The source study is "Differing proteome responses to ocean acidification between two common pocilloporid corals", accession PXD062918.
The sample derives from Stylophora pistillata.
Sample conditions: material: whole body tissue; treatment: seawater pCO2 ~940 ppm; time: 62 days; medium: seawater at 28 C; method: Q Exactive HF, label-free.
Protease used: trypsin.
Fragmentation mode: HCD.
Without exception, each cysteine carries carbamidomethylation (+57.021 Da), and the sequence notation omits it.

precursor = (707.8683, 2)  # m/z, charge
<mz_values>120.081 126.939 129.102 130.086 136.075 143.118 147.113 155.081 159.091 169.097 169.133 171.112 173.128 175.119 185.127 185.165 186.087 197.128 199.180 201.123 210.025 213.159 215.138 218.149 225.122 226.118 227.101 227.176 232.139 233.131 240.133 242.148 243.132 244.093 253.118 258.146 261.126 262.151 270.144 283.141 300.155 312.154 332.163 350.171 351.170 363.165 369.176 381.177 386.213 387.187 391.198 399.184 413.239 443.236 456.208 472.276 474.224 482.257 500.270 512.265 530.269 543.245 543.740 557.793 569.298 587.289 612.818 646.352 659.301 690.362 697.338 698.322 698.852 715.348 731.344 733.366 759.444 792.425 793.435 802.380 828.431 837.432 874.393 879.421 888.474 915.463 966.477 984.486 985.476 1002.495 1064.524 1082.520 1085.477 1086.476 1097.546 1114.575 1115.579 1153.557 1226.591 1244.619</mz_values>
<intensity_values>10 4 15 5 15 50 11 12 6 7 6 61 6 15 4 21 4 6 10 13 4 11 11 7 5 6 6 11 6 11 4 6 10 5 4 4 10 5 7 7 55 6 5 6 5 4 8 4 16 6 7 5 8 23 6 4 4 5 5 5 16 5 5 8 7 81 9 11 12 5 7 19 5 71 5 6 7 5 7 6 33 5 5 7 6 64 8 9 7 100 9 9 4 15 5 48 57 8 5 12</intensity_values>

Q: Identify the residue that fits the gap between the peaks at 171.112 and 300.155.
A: The separation is 129.043, consistent with glutamate (E) at residue mass 129.043.

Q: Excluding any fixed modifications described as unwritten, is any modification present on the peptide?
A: None.

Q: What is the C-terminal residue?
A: Arginine, i.e. R.

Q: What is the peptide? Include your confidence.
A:
#1 GIELSSLQGSGPGGR - near certain

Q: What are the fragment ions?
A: y1 (175.119) | y2 (232.139) | y4 (386.213) | y5 (443.236) | y6 (530.269) | y7 (587.289) | y8 (715.348) | y10 (915.463) | y11 (1002.495) | y12 (1115.579) | y13 (1244.619) | b2 (171.112) | b3 (300.155) | b4 (413.239) | b5 (500.270) | y8-H2O (697.338) | y8-NH3 (698.322) | y11-H2O (984.486) | y11-NH3 (985.476) | b5-H2O (482.257) | b6-H2O (569.298) | a2 (143.118) | a5 (472.276) | internal-GP (155.081) | internal-LS-CO (173.128) | internal-QG (186.087) | internal-LS (201.123) | internal-IE-CO (215.138) | internal-IE-H2O (225.122) | internal-LQ (242.148) | internal-IE (243.132)

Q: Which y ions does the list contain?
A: y1, y2, y4, y5, y6, y7, y8, y10, y11, y12 and y13.

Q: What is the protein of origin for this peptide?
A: Acetyltransferase component of pyruvate dehydrogenase complex (F23B12.5, A0A2B4RFK1), residues 229 to 243.

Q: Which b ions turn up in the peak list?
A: b2, b3, b4 and b5.

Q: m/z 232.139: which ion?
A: The identity of the m/z 232.139 peak is y2: the last 2 residues (GR), charge 1+.